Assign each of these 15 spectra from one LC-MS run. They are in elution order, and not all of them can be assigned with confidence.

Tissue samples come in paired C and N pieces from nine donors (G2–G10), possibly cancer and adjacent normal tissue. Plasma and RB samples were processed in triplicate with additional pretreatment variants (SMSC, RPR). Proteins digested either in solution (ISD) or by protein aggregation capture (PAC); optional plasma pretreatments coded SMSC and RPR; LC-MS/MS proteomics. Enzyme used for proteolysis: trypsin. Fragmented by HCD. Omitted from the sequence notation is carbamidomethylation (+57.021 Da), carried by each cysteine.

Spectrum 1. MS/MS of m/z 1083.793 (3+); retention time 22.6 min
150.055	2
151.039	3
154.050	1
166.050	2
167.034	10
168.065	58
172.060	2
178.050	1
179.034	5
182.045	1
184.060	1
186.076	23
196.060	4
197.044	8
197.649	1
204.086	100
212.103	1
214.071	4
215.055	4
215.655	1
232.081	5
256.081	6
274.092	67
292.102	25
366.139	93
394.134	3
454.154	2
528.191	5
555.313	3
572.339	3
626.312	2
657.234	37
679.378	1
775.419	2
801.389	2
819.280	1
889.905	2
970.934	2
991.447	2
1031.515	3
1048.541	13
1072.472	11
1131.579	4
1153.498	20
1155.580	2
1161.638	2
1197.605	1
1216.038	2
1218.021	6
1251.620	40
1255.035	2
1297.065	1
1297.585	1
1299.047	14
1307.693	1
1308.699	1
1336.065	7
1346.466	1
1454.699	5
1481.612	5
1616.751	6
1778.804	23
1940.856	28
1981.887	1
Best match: AFGSNPN(HexNAc7Hex3NeuAc1)LTK with an M+2 precursor
Posterior probability: 0.90
Backbone bonds with an ion: 2 of 9 | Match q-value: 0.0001 | Order not fixed by the main ion series: A1-N5, P6-L8, T9-K10
Fragment assignments: 572.339 is y5+, 801.389 is b8+, 555.313 is y5-NH3+, 168.065 is HexNAc-2H2O oxonium, 186.076 is HexNAc-H2O oxonium, 204.086 is HexNAc oxonium, 274.092 is NeuAc-H2O oxonium, 292.102 is NeuAc oxonium, 366.139 is HexHexNAc oxonium, 528.191 is Hex2HexNAc oxonium, 626.312 is Y1++, 657.234 is HexHexNAcNeuAc oxonium, 889.905 is Y4++, 970.934 is Y5++, 1048.541 is Y0+, 1251.620 is Y1+, 1454.699 is Y2+, 1616.751 is Y3+, 1778.804 is Y4+, 1940.856 is Y5+, 212.103 is NP internal

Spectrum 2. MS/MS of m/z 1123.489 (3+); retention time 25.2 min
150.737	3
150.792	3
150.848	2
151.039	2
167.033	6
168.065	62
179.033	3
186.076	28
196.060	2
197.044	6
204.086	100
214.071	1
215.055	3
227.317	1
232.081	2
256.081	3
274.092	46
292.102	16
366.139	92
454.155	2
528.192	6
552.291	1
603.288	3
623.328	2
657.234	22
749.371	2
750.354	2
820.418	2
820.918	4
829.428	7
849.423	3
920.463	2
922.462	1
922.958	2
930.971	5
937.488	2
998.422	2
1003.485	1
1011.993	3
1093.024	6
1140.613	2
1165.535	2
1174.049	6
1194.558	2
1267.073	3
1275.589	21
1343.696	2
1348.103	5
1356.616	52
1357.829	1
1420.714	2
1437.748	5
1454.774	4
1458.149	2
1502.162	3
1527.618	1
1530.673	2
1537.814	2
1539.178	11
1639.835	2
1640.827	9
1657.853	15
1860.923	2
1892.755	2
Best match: no confident match

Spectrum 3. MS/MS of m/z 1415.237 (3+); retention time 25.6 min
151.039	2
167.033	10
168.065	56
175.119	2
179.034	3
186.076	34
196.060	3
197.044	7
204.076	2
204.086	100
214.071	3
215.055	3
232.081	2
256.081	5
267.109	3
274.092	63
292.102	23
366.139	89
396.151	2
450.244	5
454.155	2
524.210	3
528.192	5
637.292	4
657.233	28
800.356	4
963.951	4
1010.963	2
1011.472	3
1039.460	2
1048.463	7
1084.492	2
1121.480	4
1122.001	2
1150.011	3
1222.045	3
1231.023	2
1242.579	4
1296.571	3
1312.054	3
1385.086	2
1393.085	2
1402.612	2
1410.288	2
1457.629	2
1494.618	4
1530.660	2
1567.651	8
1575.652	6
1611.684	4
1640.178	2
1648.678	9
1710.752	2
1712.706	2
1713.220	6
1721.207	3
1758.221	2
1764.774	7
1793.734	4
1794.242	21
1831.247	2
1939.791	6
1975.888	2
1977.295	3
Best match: EHEGAIYPDN(HexNAc4Hex5Fuc1NeuAc2)TTDFQR
Posterior probability: 0.90
Backbone bonds with an ion: 7 of 15 | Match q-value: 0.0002 | Order not fixed by the main ion series: E1-H2, G4-A5, P8-D13, F14-Q15
Fragment assignments: 175.119 is y1+ +R, 450.244 is y3+ +FQ, 267.109 is b2+ +EH, 396.151 is b3+ +E, 524.210 is b5+ +GA, 637.292 is b6+ +I, 800.356 is b7+ +Y, 168.065 is HexNAc-2H2O oxonium, 186.076 is HexNAc-H2O oxonium, 204.086 is HexNAc oxonium, 274.092 is NeuAc-H2O oxonium, 292.102 is NeuAc oxonium, 366.139 is HexHexNAc oxonium, 528.192 is Hex2HexNAc oxonium, 657.233 is HexHexNAcNeuAc oxonium, 1048.463 is Y1++, 1121.480 is Y1+Fuc++, 1150.011 is Y2++, 1231.023 is Y3++, 1312.054 is Y4++, 1393.085 is Y5++

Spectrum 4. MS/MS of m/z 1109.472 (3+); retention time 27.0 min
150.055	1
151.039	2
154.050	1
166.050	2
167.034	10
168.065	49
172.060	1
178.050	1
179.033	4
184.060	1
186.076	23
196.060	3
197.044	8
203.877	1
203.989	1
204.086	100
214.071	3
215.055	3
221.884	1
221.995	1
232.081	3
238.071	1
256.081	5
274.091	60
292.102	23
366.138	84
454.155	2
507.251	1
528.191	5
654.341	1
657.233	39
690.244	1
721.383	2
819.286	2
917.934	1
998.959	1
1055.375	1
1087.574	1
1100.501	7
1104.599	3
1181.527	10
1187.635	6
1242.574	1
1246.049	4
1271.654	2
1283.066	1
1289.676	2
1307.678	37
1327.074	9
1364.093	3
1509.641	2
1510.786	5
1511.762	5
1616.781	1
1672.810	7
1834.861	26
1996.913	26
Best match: GLNVTLSSTGR carrying about 2222 Da of N-glycan of unsettled composition
Posterior probability: 0.90
Fragment assignments: 507.251 is y5+, 721.383 is y7+ +TL, 168.065 is HexNAc-2H2O oxonium, 186.076 is HexNAc-H2O oxonium, 204.086 is HexNAc oxonium, 274.091 is NeuAc-H2O oxonium, 292.102 is NeuAc oxonium, 366.138 is HexHexNAc oxonium, 528.191 is Hex2HexNAc oxonium, 654.341 is Y1++, 657.233 is HexHexNAcNeuAc oxonium, 917.934 is Y4++, 998.959 is Y5++, 1104.599 is Y0+, 1307.678 is Y1+, 1510.786 is Y2+, 1672.810 is Y3+, 1834.861 is Y4+, 1996.913 is Y5+

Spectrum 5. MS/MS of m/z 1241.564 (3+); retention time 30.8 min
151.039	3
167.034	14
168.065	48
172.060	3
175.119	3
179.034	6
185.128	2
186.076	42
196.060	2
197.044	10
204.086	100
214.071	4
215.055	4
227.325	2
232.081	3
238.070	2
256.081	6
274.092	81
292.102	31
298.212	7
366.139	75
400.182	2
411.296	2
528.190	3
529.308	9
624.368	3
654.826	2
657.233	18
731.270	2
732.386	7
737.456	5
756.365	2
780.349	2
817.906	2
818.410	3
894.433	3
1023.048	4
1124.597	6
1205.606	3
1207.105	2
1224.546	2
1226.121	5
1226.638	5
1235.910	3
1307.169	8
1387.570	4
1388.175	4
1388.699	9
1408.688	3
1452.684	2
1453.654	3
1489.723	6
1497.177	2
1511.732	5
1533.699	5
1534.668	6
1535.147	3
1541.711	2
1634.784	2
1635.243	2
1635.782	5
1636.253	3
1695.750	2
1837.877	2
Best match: unidentified

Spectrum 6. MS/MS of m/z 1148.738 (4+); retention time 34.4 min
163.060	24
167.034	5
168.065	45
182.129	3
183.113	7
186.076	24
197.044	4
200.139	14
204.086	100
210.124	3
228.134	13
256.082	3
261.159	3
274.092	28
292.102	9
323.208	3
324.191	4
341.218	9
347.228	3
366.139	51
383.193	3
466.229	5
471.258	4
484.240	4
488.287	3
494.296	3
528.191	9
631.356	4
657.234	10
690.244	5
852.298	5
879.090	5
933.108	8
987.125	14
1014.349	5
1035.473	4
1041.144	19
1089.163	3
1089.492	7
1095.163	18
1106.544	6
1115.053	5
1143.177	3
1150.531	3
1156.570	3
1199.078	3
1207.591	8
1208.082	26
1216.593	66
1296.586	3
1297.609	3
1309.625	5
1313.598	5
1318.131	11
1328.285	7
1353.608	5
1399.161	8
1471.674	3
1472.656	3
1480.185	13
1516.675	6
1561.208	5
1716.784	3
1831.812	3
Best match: QVLFLDTVYGNCSTHFTVK, glycosylated (about 2361 Da of glycan, composition uncertain), taking the precursor as the M+2 isotope peak
Posterior probability: 0.90
Fragment assignments: 347.228 is y3+ +TVK, 494.296 is y4+ +F, 631.356 is y5+ +H, 1150.531 is y10+, 1313.598 is y11+ +Y, 228.134 is b2+ +QV, 341.218 is b3+ +L, 488.287 is b4+ +F, 210.124 is b2-H2O+, 323.208 is b3-H2O+, 324.191 is b3-NH3+, 471.258 is b4-NH3+, 200.139 is a2+, 168.065 is HexNAc-2H2O oxonium, 186.076 is HexNAc-H2O oxonium, 204.086 is HexNAc oxonium, 274.092 is NeuAc-H2O oxonium, 292.102 is NeuAc oxonium, 366.139 is HexHexNAc oxonium, 528.191 is Hex2HexNAc oxonium, 657.234 is HexHexNAcNeuAc oxonium, 879.090 is Y2+++, 933.108 is Y3+++, 987.125 is Y4+++, 1041.144 is Y5+++, 1115.053 is Y0++, 1216.593 is Y1++, 1318.131 is Y2++, 1399.161 is Y3++, 1480.185 is Y4++, 1561.208 is Y5++, 261.159 is LF internal

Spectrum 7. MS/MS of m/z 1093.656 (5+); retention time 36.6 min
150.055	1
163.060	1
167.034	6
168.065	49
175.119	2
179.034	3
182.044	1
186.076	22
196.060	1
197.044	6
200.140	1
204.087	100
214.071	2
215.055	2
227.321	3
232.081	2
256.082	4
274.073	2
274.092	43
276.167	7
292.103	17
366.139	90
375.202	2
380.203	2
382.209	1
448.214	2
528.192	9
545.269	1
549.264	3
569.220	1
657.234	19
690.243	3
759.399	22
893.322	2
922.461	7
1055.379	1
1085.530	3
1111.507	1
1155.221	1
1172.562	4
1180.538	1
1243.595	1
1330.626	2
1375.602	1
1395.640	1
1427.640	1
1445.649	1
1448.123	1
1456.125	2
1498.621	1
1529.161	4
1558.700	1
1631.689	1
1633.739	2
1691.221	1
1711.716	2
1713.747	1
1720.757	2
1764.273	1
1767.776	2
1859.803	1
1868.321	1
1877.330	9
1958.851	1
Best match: no reliable match

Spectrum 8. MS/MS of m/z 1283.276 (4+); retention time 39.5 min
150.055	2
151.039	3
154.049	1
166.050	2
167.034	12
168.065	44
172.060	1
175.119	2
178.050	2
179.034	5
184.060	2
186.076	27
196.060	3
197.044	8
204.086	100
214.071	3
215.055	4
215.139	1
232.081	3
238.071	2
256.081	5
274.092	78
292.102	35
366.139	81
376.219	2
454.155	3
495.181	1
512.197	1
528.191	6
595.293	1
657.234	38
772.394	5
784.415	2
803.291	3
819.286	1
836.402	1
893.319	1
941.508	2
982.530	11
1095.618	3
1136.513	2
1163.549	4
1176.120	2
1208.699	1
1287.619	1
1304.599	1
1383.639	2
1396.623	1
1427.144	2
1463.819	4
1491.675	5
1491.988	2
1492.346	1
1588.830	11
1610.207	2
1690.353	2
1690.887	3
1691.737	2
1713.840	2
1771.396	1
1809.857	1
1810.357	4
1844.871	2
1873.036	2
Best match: no reliable match

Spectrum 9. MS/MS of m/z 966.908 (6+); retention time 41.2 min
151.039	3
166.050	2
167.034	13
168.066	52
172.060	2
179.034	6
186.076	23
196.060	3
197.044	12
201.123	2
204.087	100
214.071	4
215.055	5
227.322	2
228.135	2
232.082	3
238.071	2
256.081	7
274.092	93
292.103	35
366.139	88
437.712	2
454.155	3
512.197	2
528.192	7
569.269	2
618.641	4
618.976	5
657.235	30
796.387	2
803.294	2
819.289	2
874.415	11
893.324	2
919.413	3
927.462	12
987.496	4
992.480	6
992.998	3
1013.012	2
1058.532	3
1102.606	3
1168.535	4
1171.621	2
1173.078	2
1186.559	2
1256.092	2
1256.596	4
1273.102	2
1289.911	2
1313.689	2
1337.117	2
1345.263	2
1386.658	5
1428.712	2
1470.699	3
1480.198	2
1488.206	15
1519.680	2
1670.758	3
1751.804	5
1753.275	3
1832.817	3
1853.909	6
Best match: NISDGFDGIPDNVDAALALPAHSYSGR with an N-glycan of about 3024 Da, composition not settled
Posterior probability: 0.90
Fragment assignments: 569.269 is y5+, 874.415 is y8+ +PAH, 437.712 is y8++, 987.496 is y9+ +L, 1058.532 is y10+ +A, 1171.621 is y11+ +L, 1313.689 is y13+ +AA, 1428.712 is y14+ +D, 1853.909 is y18+, 927.462 is y18++, 618.641 is y18+++, 1273.102 is y25++, 228.135 is b2+ +NI, 919.413 is b9+, 168.066 is HexNAc-2H2O oxonium, 186.076 is HexNAc-H2O oxonium, 204.087 is HexNAc oxonium, 274.092 is NeuAc-H2O oxonium, 292.103 is NeuAc oxonium, 366.139 is HexHexNAc oxonium, 512.197 is HexHexNAcFuc oxonium, 528.192 is Hex2HexNAc oxonium, 657.235 is HexHexNAcNeuAc oxonium, 992.480 is Y1+++, 1386.658 is Y0++, 1488.206 is Y1++, 1670.758 is Y3++, 1751.804 is Y4++, 1832.817 is Y5++, 201.123 is IS internal, 618.976 is y18+++ iso1

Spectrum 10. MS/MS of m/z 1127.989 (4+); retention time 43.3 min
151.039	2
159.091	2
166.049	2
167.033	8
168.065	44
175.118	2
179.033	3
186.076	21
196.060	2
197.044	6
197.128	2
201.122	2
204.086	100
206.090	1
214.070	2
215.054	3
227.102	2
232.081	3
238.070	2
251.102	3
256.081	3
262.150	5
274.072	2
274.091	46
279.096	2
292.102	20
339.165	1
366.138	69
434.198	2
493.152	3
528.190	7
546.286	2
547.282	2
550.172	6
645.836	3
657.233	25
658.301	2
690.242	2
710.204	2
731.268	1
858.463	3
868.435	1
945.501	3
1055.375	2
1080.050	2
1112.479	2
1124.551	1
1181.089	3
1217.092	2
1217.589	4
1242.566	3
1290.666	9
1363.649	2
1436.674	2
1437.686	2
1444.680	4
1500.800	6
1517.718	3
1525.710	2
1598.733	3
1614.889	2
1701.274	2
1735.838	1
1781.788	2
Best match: N(HexNAc4Hex5Fuc1NeuAc2)VSEDLPLPTFSPTLLGDSR
Posterior probability: 0.90
Backbone bonds with an ion: 8 of 19 | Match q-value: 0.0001 | Order not fixed by the main ion series: N1-L6, P7-L8, P9-F11, P13-L15, G17-D18
Fragment assignments: 175.118 is y1+ +R, 262.150 is y2+ +S, 434.198 is y4+ +GD, 547.282 is y5+ +L, 858.463 is y8+ +PTL, 945.501 is y9+ +S, 1290.666 is y12+ +PTF, 645.836 is y12++, 1500.800 is y14+ +PL, 658.301 is b6+, 868.435 is b8+ +PL, 168.065 is HexNAc-2H2O oxonium, 186.076 is HexNAc-H2O oxonium, 204.086 is HexNAc oxonium, 274.091 is NeuAc-H2O oxonium, 292.102 is NeuAc oxonium, 366.138 is HexHexNAc oxonium, 528.190 is Hex2HexNAc oxonium, 657.233 is HexHexNAcNeuAc oxonium, 1181.089 is Y1++, 1363.649 is Y3++, 1444.680 is Y4++, 1525.710 is Y5++

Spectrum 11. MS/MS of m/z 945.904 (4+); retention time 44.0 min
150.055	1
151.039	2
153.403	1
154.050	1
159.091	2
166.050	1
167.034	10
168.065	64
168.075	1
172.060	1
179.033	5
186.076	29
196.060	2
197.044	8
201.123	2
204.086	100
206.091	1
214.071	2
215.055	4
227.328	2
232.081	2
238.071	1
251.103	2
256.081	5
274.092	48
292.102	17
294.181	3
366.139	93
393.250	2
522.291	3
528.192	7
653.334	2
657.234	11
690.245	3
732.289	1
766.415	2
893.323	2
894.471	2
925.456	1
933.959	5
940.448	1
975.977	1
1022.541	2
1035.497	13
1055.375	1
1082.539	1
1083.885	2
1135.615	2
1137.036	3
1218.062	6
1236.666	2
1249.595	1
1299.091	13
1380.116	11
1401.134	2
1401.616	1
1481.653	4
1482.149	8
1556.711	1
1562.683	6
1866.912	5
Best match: LGACN(HexNAc4Hex5NeuAc1)DTLQQLMEVFK
Posterior probability: 0.90
Backbone bonds with an ion: 9 of 15 | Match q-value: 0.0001 | Order not fixed by the main ion series: L1-D6, F15-K16
Fragment assignments: 294.181 is y2+ +FK, 393.250 is y3+ +V, 522.291 is y4+ +E, 653.334 is y5+ +M, 766.415 is y6+ +L, 894.471 is y7+ +Q, 1022.541 is y8+ +Q, 1135.615 is y9+ +L, 1236.666 is y10+ +T, 732.289 is b7+, 1556.711 is b14-NH3+, 168.065 is HexNAc-2H2O oxonium, 186.076 is HexNAc-H2O oxonium, 204.086 is HexNAc oxonium, 274.092 is NeuAc-H2O oxonium, 292.102 is NeuAc oxonium, 366.139 is HexHexNAc oxonium, 528.192 is Hex2HexNAc oxonium, 657.234 is HexHexNAcNeuAc oxonium, 933.959 is Y0++, 1035.497 is Y1++, 1137.036 is Y2++, 1218.062 is Y3++, 1299.091 is Y4++, 1380.116 is Y5++, 1866.912 is Y0+

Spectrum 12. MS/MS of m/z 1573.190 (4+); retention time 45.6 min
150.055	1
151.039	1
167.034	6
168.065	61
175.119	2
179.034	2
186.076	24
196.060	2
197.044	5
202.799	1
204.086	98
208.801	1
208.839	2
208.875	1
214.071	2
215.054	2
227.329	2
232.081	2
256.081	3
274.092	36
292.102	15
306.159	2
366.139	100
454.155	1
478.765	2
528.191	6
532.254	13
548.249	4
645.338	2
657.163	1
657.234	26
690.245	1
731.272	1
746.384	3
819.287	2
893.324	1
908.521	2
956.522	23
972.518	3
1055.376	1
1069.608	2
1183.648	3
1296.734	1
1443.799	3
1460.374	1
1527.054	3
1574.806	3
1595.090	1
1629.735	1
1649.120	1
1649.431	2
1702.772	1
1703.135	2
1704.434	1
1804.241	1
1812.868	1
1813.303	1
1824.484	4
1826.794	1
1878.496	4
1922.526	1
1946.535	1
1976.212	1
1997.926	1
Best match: YNQN(HexNAc4Hex5NeuAc1)FSAGNNENIM(ox)EAHVGINGEANLDFLNIPLTIPEMR
Posterior probability: 0.90
Backbone bonds with an ion: 10 of 38 | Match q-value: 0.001 | Order not fixed by the main ion series: Y1-D27, P32-L33, P36-E37
Fragment assignments: 175.119 is y1+ +R, 306.159 is y2+ +M, 532.254 is y4+ +PE, 645.338 is y5+ +I, 746.384 is y6+ +T, 956.522 is y8+ +PL, 478.765 is y8++, 1069.608 is y9+ +I, 1183.648 is y10+ +N, 1296.734 is y11+ +L, 1443.799 is y12+ +F, 168.065 is HexNAc-2H2O oxonium, 186.076 is HexNAc-H2O oxonium, 204.086 is HexNAc oxonium, 274.092 is NeuAc-H2O oxonium, 292.102 is NeuAc oxonium, 366.139 is HexHexNAc oxonium, 528.191 is Hex2HexNAc oxonium, 657.234 is HexHexNAcNeuAc oxonium, 1527.054 is Y1+++, 1702.772 is Y4+++

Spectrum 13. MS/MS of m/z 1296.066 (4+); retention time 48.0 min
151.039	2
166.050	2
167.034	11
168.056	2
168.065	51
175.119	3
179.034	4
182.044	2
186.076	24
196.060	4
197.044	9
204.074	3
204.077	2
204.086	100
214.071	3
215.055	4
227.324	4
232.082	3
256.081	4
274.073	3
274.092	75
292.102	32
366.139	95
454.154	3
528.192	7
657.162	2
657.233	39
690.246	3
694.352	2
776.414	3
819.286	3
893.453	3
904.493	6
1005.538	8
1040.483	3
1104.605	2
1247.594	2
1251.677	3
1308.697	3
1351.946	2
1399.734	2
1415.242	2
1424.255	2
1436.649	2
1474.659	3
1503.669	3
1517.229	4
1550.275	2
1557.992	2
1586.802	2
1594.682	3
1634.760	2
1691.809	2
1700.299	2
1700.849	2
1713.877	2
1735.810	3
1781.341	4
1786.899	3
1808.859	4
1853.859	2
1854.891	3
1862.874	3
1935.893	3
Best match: AN(HexNAc4Hex5Fuc1NeuAc2)LSSQALQMSLDYGFVTPLTSMSIR
Posterior probability: 0.90
Backbone bonds with an ion: 9 of 25 | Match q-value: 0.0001 | Order not fixed by the main ion series: A1-M10, S11-L12, D13-Y14, P19-L20, T21-I25
Fragment assignments: 175.119 is y1+ +R, 694.352 is y6+, 904.493 is y8+ +PL, 1005.538 is y9+ +T, 1104.605 is y10+ +V, 1251.677 is y11+ +F, 1308.697 is y12+ +G, 1586.802 is y14+ +DY, 1786.899 is y16+ +SL, 1808.859 is b17-NH3+, 168.065 is HexNAc-2H2O oxonium, 186.076 is HexNAc-H2O oxonium, 204.086 is HexNAc oxonium, 274.092 is NeuAc-H2O oxonium, 292.102 is NeuAc oxonium, 366.139 is HexHexNAc oxonium, 528.192 is Hex2HexNAc oxonium, 657.233 is HexHexNAcNeuAc oxonium, 1517.229 is Y1++, 1691.809 is Y2+Fuc++

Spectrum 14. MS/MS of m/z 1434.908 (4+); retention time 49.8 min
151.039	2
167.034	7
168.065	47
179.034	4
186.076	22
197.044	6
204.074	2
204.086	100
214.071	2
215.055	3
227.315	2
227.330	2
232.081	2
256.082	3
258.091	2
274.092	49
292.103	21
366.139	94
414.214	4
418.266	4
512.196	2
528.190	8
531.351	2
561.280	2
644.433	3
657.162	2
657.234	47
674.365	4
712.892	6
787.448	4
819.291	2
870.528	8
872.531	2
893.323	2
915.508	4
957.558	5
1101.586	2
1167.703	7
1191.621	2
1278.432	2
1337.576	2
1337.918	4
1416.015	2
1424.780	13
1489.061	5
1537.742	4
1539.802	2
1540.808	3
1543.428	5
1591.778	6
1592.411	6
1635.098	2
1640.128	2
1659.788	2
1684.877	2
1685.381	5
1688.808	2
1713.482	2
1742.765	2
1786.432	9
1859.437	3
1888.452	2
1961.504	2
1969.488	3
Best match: LYHFLLGAWSLNATELDPCPLSPELLGLTK with an N-glycan of about 2368 Da, composition not settled
Posterior probability: 0.90
Fragment assignments: 418.266 is y4+, 531.351 is y5+ +L, 644.433 is y6+ +L, 870.528 is y8+ +PE, 957.558 is y9+ +S, 1167.703 is y11+ +PL, 1424.780 is y13+ +PC, 712.892 is y13++, 1539.802 is y14+ +D, 414.214 is b3+ +LYH, 561.280 is b4+ +F, 674.365 is b5+ +L, 787.448 is b6+ +L, 915.508 is b8+ +GA, 1101.586 is b9+ +W, 168.065 is HexNAc-2H2O oxonium, 186.076 is HexNAc-H2O oxonium, 204.086 is HexNAc oxonium, 274.092 is NeuAc-H2O oxonium, 292.103 is NeuAc oxonium, 366.139 is HexHexNAc oxonium, 512.196 is HexHexNAcFuc oxonium, 528.190 is Hex2HexNAc oxonium, 657.234 is HexHexNAcNeuAc oxonium, 1684.877 is Y0++, 1786.432 is Y1++, 1859.437 is Y1+Fuc++, 258.091 is PC internal, 1540.808 is y14+ iso1, 1685.381 is Y0++ iso1

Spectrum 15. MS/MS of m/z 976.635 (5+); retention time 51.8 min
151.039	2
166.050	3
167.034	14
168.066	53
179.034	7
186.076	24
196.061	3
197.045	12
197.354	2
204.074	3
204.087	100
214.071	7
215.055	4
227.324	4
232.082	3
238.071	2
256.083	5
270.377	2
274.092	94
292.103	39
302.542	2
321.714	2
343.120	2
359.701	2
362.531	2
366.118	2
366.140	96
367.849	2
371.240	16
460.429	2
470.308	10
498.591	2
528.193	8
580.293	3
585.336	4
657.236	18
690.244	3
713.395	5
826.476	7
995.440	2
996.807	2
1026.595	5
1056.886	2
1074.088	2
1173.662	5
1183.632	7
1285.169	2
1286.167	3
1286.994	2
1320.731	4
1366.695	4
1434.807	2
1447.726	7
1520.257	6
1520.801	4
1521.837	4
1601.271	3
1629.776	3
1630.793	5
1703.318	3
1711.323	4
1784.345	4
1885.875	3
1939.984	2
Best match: VSNQTLSLFFTVLQDVPVR with an N-glycan of about 2716 Da, composition not settled
Posterior probability: 0.90
Fragment assignments: 371.240 is y3+ +PVR, 470.308 is y4+ +V, 585.336 is y5+ +D, 713.395 is y6+ +Q, 826.476 is y7+ +L, 1026.595 is y9+ +TV, 1173.662 is y10+ +F, 1320.731 is y11+ +F, 168.066 is HexNAc-2H2O oxonium, 186.076 is HexNAc-H2O oxonium, 204.087 is HexNAc oxonium, 274.092 is NeuAc-H2O oxonium, 292.103 is NeuAc oxonium, 366.140 is HexHexNAc oxonium, 528.193 is Hex2HexNAc oxonium, 657.236 is HexHexNAcNeuAc oxonium, 1183.632 is Y1++, 1285.169 is Y2++